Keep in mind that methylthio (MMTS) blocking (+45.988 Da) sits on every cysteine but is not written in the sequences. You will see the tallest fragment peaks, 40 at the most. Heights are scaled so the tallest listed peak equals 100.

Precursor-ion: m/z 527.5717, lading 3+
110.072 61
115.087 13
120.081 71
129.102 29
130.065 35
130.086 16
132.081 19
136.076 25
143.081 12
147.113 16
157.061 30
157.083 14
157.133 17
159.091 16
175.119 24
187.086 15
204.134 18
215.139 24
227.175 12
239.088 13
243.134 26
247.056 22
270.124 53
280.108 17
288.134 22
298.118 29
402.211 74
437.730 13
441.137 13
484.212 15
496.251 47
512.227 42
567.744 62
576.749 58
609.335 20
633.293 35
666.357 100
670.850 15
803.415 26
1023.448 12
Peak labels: 175.119 = y1+ +R | 496.251 = y4+ +GYT | 609.335 = y5+ +I | 666.357 = y6+ +G | 803.415 = y7+ +H | 402.211 = y7++ | 437.730 = y8++ +A | 1023.448 = y9+ +C | 512.227 = y9++ | 576.749 = y10++ +E | 633.293 = y11++ +I | 567.744 = y10-H2O++ | 298.118 = b2-H2O+ | 288.134 = a2+ | 215.139 = internal-IE-CO | 243.134 = internal-IE | 110.072 = immonium H | 136.076 = immonium Y | 159.091 = immonium W
Ranked matches:
  EWIECAHGIGYTR, 0.99
Modifications: only the fixed ones | Chemical formula: C69H101N19O20S2 | Intensity explained: 61% | Bond coverage: 9 of 12 | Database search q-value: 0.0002 | Observed mass: 1579.693 Da

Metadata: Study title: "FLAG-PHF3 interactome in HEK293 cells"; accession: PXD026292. The sample was obtained from Homo sapiens. The sample: strain: HEK293T; material: cells (anti-FLAG immunoprecipitate); time: 48 h after transfection. Proteins were digested with trypsin. Instrument: Q Exactive; fragmentation: HCD.